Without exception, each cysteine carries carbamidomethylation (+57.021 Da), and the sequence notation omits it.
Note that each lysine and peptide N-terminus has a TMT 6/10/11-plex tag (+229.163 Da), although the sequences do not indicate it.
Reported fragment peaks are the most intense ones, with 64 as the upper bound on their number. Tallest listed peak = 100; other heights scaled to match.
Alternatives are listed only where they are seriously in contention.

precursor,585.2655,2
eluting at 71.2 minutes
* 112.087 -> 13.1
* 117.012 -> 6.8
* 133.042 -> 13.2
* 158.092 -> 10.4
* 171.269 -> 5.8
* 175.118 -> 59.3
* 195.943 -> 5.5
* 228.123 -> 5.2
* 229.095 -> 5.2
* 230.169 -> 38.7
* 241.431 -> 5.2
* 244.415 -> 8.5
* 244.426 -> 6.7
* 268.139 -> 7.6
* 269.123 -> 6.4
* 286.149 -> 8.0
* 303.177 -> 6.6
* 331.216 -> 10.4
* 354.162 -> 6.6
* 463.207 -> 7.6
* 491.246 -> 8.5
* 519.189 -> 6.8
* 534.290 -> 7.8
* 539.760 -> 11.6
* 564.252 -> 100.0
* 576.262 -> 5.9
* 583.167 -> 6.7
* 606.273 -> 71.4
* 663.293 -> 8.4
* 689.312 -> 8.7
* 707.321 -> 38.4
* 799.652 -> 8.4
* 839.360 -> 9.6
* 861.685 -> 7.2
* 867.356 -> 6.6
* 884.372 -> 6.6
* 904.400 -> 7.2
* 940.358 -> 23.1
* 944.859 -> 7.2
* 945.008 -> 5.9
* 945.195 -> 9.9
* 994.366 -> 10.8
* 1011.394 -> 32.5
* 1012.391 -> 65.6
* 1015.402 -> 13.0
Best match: TCDTCQR
Match probability: 99%
Other contenders: none
PTMs: only the fixed ones
Calculated mass: 1168.5168 Da
Explained intensity: 57%
Fragment assignments: 112.087 imm. R-NH3; 133.042 imm. C(cam); 158.092 y1-NH3; 175.118 y1; 230.169 tag ion; 286.149 y2-NH3; 303.177 y2; 331.216 b1; 463.207 y3; 491.246 b2; 564.252 y4; 576.262 prec-H2O²⁺; 606.273 b3; 689.312 b4-H2O; 707.321 b4; 839.360 a5; 867.356 b5

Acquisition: Species: Chlamydomonas reinhardtii. The peptides come from proteins digested with trypsin. Which fragmentation method? HCD.